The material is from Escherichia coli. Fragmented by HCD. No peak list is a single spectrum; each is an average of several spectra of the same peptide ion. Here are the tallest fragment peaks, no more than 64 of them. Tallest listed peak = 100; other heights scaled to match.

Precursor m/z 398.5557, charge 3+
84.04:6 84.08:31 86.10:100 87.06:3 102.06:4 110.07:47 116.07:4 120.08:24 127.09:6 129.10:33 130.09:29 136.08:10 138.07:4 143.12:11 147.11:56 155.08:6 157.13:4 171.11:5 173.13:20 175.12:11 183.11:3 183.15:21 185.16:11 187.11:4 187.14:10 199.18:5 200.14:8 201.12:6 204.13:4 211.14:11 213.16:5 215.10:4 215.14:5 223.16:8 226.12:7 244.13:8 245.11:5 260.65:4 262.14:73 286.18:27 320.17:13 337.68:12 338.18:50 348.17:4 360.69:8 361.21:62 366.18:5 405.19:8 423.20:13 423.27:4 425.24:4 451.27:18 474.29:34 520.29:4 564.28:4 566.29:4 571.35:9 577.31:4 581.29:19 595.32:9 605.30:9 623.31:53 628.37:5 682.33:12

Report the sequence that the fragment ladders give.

A neutral mass of 1192.645 Da follows from the precursor at m/z 398.5557 with charge 3+.

Stepping through the y ions from the C-terminus, beginning from water plus a proton (19.018):
y1 147.11: +128.09 = K
y2 262.14: +115.03 = D
y3 361.21: +99.07 = V
y4 474.29: +113.08 = L/I
y5 571.35: +97.06 = P
y6 628.37: +57.02 = G
Remaining mass between the last y ion and MH+: 565.28 = a stretch that the mass alone does not identify

In the b series, reading runs from the N-terminus and begins at a proton (1.007):
b2 201.12: +200.11 = a gap, perhaps L/I + S, or T + V
b3 338.18: +137.06 = H
b4 451.27: +113.09 = L/I
b5 566.29: +115.02 = perhaps D
b6 623.31: +57.02 = G

These singly charged ions give only part of the sequence: (200.11 Da)HL(115.02 Da)GPLVDK. L = Leu or Ile.

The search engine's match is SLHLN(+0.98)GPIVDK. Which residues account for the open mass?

200.11 Da is SL, whose residues add up to 200.116.
115.02 Da is N(+0.98), whose residues add up to 115.027.
Calculated mass 1192.645 Da; observed 1192.645 Da.

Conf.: secure, 99%
Explained peaks:
ion	m/z
Imm-K-NH3	84.08
Imm-L/I	86.10
Imm-H	110.07
int. GP-CO	127.09
y_1-H2O	129.10
y_1-NH3	130.09
y_1	147.11
int. GP	155.08
a_2	173.13
b_2-H2O	183.11
int. PI-CO	183.15
int. IV-CO	185.16
int. VD-CO	187.11
b_2	201.12
int. PI	211.14
int. IV	213.16
int. VD	215.10
y_2-H2O	244.13
y_2-NH3	245.11
y_2	262.14
y_5²⁺	286.18
b_3-H2O	320.17
b_3	338.18
b_7²⁺	360.69
y_3	361.21
int. HLN(+0.98)	366.18
int. HLN(+0.98)G	423.20
a_4	423.27
int. PIVD	425.24
b_4	451.27
y_4	474.29
b_5	566.29
y_5	571.35
a_6	595.32
b_6-H2O	605.30
b_6	623.31
y_6	628.37